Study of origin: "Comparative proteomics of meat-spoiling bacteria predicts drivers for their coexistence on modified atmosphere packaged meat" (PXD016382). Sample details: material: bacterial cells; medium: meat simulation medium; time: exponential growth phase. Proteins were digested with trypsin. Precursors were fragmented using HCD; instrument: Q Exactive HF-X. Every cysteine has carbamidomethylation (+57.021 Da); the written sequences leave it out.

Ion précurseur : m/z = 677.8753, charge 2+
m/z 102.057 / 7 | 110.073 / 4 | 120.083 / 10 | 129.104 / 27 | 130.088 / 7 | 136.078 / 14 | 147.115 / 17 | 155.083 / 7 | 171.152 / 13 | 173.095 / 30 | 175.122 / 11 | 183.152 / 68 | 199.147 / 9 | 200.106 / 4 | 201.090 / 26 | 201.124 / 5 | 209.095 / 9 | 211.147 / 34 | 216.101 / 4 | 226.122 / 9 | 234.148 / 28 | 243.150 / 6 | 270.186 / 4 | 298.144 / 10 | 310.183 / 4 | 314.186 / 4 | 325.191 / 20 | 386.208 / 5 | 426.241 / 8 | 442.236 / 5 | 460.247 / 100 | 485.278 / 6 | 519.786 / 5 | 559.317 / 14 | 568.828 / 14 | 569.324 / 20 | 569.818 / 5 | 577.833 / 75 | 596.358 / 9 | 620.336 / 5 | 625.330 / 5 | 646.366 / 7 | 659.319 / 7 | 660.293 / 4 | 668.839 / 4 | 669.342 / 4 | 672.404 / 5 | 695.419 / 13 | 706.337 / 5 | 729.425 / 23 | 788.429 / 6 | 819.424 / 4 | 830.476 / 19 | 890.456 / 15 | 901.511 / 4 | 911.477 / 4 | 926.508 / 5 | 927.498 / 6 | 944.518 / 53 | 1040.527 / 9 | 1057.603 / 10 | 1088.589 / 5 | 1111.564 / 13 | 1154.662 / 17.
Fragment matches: 102.057: immonium E, 129.104: y1-H2O+, 130.088: y1-NH3+, 147.115: y1+, 173.095: a2+, 183.152: internal PI-CO, 201.090: b2+, 211.147: internal PI, 216.101: internal NT, 234.148: y2+, 270.186: internal GLV, 298.144: b3+, 325.191: internal PIN, 386.208: internal INTG, 426.241: internal PINT, 442.236: y4-H2O+, 460.247: y4+, 559.317: y5+, 568.828: y11-H2O++, 569.324: y11-NH3++, 577.833: y11++, 672.404: y6+, 729.425: y7+, 830.476: y8+, 926.508: y9-H2O+, 927.498: y9-NH3+, 944.518: y9+, 1057.603: y10+, 1154.662: y11+
Top candidate: AEPINTGLVPESK (99%)
Modified residues: none; Calculated mass: 1353.7140 Da; Share of listed intensity explained: 73%; Bond coverage: 10 of 12; Measured neutral mass: 1353.736 Da; Order not fixed by the main ion series: A1-E2, P10-E11